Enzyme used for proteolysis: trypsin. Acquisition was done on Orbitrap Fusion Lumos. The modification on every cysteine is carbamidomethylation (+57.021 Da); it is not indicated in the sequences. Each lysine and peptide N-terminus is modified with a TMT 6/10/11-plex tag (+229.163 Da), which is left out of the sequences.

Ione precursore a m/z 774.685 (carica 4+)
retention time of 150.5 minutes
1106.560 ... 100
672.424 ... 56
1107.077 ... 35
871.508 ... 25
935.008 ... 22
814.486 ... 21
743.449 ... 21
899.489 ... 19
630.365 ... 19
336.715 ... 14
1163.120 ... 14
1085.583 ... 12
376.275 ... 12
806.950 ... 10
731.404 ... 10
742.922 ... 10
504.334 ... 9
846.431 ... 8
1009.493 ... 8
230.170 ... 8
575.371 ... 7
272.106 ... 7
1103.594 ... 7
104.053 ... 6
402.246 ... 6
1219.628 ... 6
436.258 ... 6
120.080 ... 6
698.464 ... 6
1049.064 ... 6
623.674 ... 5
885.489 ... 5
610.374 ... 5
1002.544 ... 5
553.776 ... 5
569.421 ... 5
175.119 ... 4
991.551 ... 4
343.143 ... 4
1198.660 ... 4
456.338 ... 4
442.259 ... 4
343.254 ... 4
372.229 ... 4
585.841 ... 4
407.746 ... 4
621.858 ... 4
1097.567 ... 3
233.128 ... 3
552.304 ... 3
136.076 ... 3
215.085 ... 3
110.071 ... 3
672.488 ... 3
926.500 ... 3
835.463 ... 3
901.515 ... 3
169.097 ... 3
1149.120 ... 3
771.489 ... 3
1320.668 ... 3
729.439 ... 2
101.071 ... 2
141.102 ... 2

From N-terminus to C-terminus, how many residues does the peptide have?
It contains 23 residues.

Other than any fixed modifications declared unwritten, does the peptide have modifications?
None to report.

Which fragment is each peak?
immonium Q 101.071
immonium M 104.053
internal-PA-CO 141.102
internal-PA 169.097
whole tag 230.170
y4++ 336.715
b1 343.254
y1 376.275
b2 456.338
y2 504.334
b3 569.421
y3 575.371
b8++ 621.858
y4 672.424
b4 698.464
b10++ 742.922
y5 771.489
b11++ 806.950
b12++ 835.463
b13++ 899.489
b14-NH3++ 926.500
b14++ 935.008
b15++ 991.551
b16++ 1049.064
b17-H2O++ 1097.567
b18++ 1163.120

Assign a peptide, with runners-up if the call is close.
LLIEMEQRLEQGQAIDDLVPAQK (prob. 0.99)
Probable co-eluting peptide: ALSEIAGMTLPYDTLDQVR, charge 3, m/z 774.75; its peaks: y1 175.119, y3 402.246, b4 630.365, y6 731.404, b5 743.449, b6 814.486, y7 846.431, b7 871.508, b8 1002.544, y8 1009.493, b9 1103.594, y10 1219.628